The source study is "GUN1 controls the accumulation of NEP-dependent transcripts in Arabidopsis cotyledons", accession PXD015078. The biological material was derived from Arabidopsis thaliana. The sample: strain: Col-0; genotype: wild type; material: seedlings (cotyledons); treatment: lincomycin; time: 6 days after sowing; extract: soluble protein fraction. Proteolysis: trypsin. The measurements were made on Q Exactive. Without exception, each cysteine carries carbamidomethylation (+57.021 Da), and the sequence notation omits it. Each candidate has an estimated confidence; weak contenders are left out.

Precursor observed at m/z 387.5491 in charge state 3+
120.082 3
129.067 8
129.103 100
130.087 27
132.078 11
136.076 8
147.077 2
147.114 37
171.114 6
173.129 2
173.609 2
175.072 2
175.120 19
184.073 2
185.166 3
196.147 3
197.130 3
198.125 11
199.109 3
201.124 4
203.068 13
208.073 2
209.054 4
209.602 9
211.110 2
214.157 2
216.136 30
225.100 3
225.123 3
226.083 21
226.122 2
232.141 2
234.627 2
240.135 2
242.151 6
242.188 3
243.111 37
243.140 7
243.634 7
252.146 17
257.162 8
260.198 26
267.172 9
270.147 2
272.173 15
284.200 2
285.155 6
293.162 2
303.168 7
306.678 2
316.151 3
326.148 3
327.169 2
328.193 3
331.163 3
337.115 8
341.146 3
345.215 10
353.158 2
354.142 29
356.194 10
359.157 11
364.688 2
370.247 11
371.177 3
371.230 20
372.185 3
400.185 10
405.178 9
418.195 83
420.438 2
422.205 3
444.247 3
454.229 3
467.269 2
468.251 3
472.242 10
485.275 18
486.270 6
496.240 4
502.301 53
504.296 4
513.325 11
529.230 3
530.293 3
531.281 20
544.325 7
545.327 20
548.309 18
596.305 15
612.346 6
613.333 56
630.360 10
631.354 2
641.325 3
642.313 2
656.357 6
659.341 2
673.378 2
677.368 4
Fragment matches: y1 +K 147.114; y2 +L 260.198; y4 +NQ 502.301; y5 +Q 630.360; b2 +SK 216.136; b3 +S 303.168; b4 +D 418.195; b4(2+) 209.602; b5 +L 531.281; b6 +Q 659.341; y1-H2O 129.103; y1-NH3 130.087; y2-H2O 242.188; y3-H2O 370.247; y3-NH3 371.230; y4-NH3 485.275; y4-NH3(2+) 243.140; y5-NH3 613.333; b2-H2O 198.125; b2-NH3 199.109; b3-H2O 285.155; b4-H2O 400.185; b6-H2O 641.325; b6-NH3 642.313; internal SD-CO 175.072; internal SD 203.068; internal LQ-CO 214.157; internal LQ 242.151; internal QN 243.111; internal SDL 316.151; internal KSD 331.163; internal LQN 356.194; internal KSDL 444.247
Putative peptide: SKSDLQNQLK
Assignment confidence: very high, 99%
Modified residues: none | Elemental formula: C48H85N15O18 | Monoisotopic mass: 1159.6197 Da | Mass error: +5.0 ppm | Bond coverage: 7 of 9 | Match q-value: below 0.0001 | Stretches of unproven order: S1-K2, N7-Q8